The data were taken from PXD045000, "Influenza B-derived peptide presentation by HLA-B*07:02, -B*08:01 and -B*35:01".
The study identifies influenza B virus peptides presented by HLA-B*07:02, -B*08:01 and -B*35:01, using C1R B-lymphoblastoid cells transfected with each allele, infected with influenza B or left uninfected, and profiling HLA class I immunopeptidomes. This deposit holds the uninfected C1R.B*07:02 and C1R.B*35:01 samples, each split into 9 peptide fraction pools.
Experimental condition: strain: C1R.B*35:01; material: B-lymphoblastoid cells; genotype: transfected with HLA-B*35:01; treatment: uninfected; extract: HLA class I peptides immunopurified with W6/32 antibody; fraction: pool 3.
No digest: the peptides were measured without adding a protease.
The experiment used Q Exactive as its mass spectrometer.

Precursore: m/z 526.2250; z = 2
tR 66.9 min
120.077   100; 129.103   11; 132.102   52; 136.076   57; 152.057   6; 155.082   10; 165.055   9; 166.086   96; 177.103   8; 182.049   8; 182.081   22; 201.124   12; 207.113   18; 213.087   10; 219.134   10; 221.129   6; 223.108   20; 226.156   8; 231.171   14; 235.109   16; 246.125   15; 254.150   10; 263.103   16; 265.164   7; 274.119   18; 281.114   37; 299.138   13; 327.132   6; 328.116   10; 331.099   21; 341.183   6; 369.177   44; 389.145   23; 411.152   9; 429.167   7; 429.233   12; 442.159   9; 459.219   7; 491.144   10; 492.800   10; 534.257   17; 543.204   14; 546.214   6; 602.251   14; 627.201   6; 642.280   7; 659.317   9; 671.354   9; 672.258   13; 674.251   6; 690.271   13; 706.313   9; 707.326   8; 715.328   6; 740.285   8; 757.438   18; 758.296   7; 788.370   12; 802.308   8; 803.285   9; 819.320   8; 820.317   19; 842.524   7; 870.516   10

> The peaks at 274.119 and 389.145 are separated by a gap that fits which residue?
Delta = 115.026; match: aspartate (D) (residue mass 115.027).

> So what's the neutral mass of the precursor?
The value is 1050.435 Da, the product of (m/z − 1.00728) and 2.

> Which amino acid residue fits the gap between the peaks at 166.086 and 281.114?
Gap of 115.028 observed, consistent with residue mass 115.027 for aspartate (D).

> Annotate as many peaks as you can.
166.086 → y1
246.125 → a2
254.150 → int PGV
263.103 → y2-H2O
274.119 → b2
281.114 → y2
369.177 → int PGVD
389.145 → b3
534.257 → y5
672.258 → b6

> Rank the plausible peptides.
SWDEPGVDF
Certainty: firm

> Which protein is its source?
Phosphatidylinositol 4-phosphate 3-kinase C2 domain-containing subunit beta (PIK3C2B, O00750), residues 59 to 67.

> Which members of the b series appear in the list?
b2, b3 and b6.